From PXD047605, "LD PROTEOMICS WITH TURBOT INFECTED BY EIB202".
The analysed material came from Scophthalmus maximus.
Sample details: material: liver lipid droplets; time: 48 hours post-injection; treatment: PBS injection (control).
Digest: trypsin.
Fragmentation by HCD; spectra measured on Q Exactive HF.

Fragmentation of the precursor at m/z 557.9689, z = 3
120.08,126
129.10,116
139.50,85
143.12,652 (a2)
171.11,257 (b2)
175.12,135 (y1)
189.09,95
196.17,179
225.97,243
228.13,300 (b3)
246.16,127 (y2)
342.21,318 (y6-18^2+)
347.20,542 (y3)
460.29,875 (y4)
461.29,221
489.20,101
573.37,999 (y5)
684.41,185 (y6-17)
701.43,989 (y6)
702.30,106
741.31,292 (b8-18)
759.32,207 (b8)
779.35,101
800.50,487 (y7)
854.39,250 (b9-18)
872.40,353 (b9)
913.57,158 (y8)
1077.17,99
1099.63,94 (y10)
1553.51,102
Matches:
1. GLGTDEDAIVQLLTAR, 0.99
Mods: none; Monoisotopic mass: 1670.8839 Da; Explained intensity: 82%